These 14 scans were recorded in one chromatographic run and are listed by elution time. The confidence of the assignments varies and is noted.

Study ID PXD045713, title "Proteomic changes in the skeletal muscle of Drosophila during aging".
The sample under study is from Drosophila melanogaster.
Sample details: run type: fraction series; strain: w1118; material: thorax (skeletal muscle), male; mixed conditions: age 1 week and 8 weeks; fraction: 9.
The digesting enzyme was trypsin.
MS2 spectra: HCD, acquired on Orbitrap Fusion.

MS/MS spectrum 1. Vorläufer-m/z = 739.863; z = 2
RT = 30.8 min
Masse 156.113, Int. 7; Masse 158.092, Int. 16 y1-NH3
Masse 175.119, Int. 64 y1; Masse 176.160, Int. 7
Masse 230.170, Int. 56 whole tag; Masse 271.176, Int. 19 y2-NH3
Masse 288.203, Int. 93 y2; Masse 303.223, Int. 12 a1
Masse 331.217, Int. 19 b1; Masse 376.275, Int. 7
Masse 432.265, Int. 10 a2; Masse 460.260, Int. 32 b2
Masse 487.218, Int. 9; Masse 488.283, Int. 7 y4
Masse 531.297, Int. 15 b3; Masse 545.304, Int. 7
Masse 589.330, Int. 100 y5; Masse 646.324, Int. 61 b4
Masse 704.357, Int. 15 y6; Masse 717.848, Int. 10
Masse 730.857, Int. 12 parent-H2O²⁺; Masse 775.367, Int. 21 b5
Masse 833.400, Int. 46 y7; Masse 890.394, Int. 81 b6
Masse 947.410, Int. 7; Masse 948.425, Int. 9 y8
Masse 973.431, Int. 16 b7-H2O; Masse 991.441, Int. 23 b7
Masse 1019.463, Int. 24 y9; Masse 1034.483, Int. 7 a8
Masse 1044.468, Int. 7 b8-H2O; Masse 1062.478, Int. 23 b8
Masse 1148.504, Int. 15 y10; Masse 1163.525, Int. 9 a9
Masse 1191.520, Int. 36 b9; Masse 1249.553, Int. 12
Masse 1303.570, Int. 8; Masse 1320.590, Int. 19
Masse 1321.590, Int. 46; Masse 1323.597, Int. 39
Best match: (+229.16)-TEADEDTAELR
P(correct): 99%
Also possible: nothing close
Monoisotopic mass: 1477.7099 Da; Matched intensity: 83%; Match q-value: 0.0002; Taxon: Drosophila melanogaster; Residues the ladder does not order: none

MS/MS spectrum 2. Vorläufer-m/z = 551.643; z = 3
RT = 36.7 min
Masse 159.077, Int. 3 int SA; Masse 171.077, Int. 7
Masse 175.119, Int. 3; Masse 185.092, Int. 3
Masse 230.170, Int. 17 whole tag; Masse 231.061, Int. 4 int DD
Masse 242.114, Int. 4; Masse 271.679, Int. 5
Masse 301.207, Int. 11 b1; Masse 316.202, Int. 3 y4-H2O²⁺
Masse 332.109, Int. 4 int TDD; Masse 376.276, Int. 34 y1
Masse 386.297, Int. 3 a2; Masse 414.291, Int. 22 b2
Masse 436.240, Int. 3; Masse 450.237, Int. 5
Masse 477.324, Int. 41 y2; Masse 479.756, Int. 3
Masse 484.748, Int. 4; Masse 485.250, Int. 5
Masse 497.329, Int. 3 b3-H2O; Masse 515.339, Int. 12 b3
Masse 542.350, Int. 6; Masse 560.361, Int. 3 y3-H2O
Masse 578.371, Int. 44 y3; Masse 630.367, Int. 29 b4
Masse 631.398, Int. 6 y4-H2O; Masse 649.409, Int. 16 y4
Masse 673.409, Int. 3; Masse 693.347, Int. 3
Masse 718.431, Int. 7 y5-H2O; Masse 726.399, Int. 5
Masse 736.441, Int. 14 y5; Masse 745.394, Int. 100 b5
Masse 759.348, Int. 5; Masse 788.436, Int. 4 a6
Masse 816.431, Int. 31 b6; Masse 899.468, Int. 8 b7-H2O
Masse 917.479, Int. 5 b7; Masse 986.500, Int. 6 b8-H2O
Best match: (+229.16)-AITDDATSATTK(+229.16)
P(correct): 99%
Also possible: nothing close
Monoisotopic mass: 1651.9034 Da; Matched intensity: 87%; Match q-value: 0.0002; Taxon: Drosophila melanogaster; Residues the ladder does not order: none

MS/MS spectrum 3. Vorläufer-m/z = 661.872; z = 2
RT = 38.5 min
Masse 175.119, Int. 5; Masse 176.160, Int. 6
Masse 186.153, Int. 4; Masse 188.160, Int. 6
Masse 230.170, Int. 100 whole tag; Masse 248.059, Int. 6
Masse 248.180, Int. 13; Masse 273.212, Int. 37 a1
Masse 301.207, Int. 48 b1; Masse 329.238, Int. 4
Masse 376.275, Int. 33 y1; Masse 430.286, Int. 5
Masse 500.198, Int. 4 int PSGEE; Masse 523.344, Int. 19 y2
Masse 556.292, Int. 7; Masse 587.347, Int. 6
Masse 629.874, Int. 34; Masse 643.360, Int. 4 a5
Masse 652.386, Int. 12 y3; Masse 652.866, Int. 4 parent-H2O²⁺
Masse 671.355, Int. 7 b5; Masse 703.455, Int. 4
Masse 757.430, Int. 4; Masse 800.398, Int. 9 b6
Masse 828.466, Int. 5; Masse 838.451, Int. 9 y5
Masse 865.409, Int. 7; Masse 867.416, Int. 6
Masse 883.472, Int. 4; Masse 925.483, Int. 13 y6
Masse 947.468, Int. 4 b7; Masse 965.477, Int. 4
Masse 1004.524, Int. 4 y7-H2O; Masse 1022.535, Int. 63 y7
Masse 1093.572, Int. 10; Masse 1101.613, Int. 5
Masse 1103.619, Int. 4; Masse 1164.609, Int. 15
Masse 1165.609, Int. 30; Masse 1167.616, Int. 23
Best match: (+229.16)-APSGEEFK(+229.16)
P(correct): 99%
Also possible: nothing close
Monoisotopic mass: 1321.7284 Da; Matched intensity: 63%; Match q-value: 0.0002; Taxon: Drosophila melanogaster; Residues the ladder does not order: G4-E5

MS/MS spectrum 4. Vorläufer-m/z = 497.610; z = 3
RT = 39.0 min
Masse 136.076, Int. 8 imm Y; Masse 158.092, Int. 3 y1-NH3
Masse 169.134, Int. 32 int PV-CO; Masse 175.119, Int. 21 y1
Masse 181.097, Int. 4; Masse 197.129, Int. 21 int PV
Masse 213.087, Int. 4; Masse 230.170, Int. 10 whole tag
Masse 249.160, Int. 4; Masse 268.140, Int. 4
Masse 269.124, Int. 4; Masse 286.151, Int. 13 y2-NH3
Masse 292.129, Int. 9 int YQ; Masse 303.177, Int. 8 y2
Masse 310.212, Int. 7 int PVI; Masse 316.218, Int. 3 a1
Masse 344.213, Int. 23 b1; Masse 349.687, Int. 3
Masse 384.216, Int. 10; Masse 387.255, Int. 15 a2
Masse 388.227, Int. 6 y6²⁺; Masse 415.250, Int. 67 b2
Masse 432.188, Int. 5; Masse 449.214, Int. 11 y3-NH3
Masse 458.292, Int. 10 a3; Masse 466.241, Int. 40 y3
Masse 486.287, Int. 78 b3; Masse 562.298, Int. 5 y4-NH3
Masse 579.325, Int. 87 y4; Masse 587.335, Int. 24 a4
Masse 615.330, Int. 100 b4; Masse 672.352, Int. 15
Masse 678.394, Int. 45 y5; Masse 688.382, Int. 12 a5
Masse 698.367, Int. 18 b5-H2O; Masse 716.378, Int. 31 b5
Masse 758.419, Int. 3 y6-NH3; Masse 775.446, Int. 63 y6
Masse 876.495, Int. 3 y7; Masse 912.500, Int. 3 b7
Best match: (+229.16)-NAAETPVIYQR
P(correct): 99%
Also possible: nothing close
Monoisotopic mass: 1489.8092 Da; Matched intensity: 93%; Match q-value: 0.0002; Taxon: Drosophila melanogaster; Residues the ladder does not order: none

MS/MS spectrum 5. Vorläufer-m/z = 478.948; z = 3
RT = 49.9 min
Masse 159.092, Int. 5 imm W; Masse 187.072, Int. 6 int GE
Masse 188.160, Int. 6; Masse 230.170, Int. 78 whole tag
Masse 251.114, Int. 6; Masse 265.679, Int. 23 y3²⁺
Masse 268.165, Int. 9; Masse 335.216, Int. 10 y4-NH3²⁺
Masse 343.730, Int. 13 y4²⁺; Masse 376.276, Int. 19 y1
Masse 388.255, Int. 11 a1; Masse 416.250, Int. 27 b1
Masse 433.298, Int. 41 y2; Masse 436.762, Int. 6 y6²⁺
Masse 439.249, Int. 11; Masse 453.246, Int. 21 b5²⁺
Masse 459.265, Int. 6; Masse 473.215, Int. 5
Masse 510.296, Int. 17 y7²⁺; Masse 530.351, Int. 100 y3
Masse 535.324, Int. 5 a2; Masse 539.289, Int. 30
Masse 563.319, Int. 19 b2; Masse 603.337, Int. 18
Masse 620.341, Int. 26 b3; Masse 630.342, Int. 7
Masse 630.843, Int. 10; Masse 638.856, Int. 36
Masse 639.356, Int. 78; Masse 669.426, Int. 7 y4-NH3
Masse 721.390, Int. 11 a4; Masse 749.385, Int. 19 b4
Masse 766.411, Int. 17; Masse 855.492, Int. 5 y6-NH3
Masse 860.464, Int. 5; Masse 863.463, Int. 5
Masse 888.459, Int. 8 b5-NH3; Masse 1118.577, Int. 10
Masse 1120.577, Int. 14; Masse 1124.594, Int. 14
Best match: (+229.16)-WFGERPGK(+229.16)
P(correct): 99%
Also possible: nothing close
Monoisotopic mass: 1433.8185 Da; Matched intensity: 62%; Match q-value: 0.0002; Residues the ladder does not order: none

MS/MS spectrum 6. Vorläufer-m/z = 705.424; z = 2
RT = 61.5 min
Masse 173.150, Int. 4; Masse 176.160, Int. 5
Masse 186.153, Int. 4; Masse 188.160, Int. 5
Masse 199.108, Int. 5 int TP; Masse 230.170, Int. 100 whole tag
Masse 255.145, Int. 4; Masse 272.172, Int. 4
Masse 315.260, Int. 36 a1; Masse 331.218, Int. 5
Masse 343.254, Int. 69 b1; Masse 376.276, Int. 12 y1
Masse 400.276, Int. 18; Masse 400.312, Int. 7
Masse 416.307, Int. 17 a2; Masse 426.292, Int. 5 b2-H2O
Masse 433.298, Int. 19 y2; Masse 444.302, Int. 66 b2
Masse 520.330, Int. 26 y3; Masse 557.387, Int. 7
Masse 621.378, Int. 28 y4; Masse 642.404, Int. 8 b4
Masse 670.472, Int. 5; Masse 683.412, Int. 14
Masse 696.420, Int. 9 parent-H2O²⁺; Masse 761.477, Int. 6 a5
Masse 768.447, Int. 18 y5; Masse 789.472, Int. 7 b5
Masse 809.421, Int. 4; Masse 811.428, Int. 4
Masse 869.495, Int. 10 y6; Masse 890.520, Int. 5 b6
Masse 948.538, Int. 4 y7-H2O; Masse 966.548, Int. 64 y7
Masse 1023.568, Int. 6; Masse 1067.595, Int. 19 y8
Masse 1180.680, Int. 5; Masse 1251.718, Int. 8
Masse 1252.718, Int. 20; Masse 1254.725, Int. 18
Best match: (+229.16)-LTPTFTSGK(+229.16)
P(correct): 99%
Also possible: nothing close
Monoisotopic mass: 1408.8332 Da; Matched intensity: 78%; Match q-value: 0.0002; Residues the ladder does not order: none

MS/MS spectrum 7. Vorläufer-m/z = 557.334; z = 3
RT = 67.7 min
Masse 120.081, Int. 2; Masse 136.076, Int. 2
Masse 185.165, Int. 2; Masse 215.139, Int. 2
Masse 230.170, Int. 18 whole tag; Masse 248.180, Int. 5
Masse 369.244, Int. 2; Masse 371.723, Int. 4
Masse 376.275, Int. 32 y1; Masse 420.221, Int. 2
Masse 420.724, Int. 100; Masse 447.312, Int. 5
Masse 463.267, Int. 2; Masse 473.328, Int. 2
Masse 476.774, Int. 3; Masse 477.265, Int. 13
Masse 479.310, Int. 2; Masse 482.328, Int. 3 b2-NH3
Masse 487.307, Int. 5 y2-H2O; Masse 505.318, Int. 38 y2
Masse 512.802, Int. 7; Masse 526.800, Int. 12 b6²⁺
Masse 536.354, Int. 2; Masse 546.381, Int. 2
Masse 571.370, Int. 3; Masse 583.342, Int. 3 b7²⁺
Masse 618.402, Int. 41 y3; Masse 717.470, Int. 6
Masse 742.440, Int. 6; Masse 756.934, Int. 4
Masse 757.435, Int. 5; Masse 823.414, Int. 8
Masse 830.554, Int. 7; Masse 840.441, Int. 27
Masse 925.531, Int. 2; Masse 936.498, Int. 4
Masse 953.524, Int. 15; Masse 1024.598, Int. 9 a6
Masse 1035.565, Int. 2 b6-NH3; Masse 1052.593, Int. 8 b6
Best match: (+229.16)-RITWHELEK(+229.16)
P(correct): 75%
Also possible: nothing close

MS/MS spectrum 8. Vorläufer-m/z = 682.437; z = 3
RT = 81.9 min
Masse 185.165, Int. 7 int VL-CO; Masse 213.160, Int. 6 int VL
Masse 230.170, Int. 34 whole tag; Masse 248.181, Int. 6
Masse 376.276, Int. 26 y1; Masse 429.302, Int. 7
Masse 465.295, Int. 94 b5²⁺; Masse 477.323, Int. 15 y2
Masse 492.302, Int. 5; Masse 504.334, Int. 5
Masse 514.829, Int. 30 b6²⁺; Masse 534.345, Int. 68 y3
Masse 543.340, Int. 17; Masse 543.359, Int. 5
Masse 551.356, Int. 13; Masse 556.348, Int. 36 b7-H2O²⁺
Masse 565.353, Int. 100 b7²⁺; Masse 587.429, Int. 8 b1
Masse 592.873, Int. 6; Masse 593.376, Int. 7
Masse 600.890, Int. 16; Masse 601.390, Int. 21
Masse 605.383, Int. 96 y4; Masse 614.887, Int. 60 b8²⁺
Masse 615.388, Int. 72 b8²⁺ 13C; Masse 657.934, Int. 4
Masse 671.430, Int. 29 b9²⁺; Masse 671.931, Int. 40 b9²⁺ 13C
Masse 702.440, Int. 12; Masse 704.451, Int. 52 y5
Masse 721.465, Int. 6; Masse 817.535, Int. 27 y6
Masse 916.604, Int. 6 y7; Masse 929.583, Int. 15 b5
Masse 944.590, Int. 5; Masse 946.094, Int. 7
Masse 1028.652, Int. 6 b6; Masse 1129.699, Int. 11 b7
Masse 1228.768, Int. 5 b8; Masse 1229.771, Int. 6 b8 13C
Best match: (+229.16)-K(+229.16)IGGDVTVLVAGTK(+229.16)
P(correct): 99%
Also possible: nothing close
Monoisotopic mass: 2044.2865 Da; Matched intensity: 86%; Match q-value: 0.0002; Taxon: Drosophila melanogaster; Residues the ladder does not order: I2-D5

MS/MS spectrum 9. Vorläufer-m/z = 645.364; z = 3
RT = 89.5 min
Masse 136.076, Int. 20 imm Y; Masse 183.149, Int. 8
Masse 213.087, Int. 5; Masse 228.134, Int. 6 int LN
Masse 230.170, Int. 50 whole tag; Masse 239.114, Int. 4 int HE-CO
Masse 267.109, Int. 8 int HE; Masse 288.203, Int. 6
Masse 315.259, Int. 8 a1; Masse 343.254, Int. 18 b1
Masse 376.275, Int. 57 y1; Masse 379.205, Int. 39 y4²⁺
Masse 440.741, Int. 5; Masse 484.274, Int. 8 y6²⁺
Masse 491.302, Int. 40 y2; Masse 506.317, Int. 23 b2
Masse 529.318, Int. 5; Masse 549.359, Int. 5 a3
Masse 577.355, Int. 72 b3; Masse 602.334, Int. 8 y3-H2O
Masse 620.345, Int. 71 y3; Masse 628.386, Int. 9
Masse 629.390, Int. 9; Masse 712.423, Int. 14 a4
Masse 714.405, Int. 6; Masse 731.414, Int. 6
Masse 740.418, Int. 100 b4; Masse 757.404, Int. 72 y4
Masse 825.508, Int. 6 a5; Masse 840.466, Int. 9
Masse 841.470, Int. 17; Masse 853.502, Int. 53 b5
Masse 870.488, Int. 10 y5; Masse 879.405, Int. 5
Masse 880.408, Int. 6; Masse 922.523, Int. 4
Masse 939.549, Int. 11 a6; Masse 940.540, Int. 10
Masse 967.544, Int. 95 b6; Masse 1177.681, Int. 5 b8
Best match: (+229.16)-LYAYLNPLHEDK(+229.16)
P(correct): 99%
Also possible: nothing close
Monoisotopic mass: 1933.0715 Da; Matched intensity: 88%; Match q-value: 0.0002; Taxon: Drosophila melanogaster; Residues the ladder does not order: none

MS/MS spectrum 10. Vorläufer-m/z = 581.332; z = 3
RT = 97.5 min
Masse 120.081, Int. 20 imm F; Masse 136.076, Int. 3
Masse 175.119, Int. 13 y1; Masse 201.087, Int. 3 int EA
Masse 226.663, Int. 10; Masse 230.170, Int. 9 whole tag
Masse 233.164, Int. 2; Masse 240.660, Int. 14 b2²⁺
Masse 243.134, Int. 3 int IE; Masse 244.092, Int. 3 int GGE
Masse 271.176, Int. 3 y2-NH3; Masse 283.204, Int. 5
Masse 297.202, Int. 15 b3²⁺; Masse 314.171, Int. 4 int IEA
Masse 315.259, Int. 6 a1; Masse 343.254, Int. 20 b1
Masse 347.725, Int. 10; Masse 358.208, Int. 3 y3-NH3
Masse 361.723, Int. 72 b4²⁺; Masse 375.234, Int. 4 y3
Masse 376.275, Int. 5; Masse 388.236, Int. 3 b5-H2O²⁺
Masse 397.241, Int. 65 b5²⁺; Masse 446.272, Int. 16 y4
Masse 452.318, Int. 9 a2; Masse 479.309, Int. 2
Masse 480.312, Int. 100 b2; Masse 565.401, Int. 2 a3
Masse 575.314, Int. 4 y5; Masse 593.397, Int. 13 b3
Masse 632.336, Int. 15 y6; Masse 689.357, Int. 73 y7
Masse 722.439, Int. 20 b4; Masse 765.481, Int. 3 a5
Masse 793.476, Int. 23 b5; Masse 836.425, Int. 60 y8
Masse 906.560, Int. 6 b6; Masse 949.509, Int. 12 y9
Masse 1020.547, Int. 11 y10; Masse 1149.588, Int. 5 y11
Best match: (+229.16)-LHIEALFGGEASLR
P(correct): 99%
Also possible: nothing close
Monoisotopic mass: 1740.9726 Da; Matched intensity: 94%; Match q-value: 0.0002; Residues the ladder does not order: S12-L13

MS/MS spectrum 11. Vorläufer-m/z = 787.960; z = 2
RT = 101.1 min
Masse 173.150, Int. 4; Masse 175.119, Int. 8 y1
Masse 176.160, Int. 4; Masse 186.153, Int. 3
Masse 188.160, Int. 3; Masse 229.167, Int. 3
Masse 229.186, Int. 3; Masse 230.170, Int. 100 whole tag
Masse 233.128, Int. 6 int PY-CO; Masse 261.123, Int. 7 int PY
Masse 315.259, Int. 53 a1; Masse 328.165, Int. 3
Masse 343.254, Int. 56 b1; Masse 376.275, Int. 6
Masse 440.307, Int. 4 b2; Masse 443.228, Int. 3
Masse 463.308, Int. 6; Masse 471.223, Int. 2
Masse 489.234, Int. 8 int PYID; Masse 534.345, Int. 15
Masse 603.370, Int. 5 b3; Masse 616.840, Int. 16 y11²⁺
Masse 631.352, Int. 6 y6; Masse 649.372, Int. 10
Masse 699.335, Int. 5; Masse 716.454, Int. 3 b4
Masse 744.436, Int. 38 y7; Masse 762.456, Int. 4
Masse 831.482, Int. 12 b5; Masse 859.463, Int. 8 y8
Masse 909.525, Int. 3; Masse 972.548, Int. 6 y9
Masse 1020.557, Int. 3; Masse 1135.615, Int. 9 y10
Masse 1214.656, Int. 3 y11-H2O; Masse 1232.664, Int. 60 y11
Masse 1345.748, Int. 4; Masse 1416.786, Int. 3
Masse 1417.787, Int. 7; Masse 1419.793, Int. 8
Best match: (+229.16)-LPYIDLGSAQIR
P(correct): 99%
Also possible: nothing close
Monoisotopic mass: 1573.9031 Da; Matched intensity: 80%; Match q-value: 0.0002; Taxon: Drosophila melanogaster; Residues the ladder does not order: G7-I11

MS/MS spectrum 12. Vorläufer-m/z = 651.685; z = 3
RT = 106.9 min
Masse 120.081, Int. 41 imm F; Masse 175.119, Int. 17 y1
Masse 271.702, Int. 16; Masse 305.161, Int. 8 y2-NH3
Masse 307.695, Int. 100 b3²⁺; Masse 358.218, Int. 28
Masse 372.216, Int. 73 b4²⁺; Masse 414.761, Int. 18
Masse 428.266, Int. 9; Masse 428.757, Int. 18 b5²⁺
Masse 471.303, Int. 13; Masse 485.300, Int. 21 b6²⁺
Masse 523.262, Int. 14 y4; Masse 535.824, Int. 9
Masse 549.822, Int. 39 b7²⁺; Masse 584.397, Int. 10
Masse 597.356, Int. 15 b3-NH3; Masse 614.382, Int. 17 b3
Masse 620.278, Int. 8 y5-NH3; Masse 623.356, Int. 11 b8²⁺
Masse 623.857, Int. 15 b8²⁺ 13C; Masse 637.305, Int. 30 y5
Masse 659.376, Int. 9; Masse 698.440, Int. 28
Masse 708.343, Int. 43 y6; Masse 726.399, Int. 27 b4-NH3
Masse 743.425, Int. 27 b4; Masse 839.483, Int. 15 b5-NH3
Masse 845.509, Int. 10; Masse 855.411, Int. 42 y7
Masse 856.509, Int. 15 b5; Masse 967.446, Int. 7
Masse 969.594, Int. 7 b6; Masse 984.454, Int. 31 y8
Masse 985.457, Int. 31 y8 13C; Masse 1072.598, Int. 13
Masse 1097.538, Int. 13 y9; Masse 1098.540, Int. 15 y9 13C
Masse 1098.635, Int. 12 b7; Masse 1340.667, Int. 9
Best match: (+229.16)-RLDEILEFANSNFR
P(correct): 99%
Also possible: nothing close
Monoisotopic mass: 1952.0319 Da; Matched intensity: 80%; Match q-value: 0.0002; Residues the ladder does not order: R1-D3, S11-F13

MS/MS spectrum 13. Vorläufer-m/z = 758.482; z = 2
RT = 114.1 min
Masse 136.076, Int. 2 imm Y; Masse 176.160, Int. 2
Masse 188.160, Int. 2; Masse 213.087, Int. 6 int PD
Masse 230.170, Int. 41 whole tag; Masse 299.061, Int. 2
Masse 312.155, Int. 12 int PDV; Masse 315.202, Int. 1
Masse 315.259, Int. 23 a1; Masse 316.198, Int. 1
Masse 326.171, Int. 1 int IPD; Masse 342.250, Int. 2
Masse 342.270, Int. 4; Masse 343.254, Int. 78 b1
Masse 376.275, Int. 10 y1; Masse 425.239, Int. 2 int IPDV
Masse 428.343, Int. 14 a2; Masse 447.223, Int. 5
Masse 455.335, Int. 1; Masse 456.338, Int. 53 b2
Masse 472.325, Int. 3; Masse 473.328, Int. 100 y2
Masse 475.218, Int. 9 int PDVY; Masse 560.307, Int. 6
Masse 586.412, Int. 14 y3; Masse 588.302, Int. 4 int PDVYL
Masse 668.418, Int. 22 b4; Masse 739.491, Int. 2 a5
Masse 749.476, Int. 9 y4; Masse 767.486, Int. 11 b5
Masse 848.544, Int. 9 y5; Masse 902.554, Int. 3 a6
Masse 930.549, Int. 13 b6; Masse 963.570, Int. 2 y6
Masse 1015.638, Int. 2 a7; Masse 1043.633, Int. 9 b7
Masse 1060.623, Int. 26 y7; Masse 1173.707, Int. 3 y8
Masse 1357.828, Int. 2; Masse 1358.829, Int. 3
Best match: (+229.16)-LIPDVYLPK(+229.16)
P(correct): 99%
Also possible: nothing close
Monoisotopic mass: 1514.9478 Da; Matched intensity: 93%; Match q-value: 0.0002; Taxon: Drosophila melanogaster; Residues the ladder does not order: none

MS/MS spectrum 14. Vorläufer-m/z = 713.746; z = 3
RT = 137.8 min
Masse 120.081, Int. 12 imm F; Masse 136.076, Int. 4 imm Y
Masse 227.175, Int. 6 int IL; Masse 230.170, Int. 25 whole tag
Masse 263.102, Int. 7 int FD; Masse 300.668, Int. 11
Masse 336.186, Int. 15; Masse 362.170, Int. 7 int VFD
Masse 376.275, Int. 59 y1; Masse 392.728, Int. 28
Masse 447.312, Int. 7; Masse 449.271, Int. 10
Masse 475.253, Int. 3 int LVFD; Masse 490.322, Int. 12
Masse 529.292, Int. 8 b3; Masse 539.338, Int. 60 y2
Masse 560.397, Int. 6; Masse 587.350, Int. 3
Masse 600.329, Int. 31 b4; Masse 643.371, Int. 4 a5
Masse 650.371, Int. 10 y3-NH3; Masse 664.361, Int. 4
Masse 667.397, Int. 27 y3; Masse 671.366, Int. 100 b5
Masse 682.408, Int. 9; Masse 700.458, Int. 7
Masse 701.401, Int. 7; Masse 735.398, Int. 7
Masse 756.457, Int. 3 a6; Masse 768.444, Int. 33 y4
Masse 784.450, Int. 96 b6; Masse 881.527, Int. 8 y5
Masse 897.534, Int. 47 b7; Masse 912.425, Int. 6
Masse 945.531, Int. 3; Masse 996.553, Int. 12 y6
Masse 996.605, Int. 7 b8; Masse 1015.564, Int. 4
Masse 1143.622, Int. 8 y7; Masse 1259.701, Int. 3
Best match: (+229.16)-NANAAILVFDLTQYK(+229.16)
P(correct): 99%
Also possible: nothing close
Monoisotopic mass: 2138.2141 Da; Matched intensity: 80%; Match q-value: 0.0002; Taxon: Drosophila melanogaster; Residues the ladder does not order: N1-N3